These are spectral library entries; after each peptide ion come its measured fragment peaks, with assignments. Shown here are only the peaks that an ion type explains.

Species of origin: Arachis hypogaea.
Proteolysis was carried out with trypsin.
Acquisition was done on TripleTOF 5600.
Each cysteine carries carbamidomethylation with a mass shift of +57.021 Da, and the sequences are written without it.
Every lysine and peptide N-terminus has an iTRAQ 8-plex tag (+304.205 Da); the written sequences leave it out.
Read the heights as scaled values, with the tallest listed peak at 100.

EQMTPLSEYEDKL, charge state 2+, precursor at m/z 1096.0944
406.2548|10 (a1)
434.2501|100 (b1)
534.3262|17 (a2)
562.2991|40 (b2)
564.4041|76 (y2)
665.3527|20 (a3)
679.4396|10 (y3)
693.3547|34 (b3)
776.3769|27 (b4-H2O)
794.4010|56 (b4)
971.5261|21 (y5)
1004.5515|14 (b6)
1030.5161|22 (b12++)
1087.0634|25 (p-H2O++)
1087.5471|15 (p-NH3++)
1100.5697|10 (y6)
1187.5992|18 (y7)
1220.6033|15 (b8)
1383.6470|11 (b9)
1397.7537|37 (y9)
1498.7838|20 (y10)
Estimated confidence: very high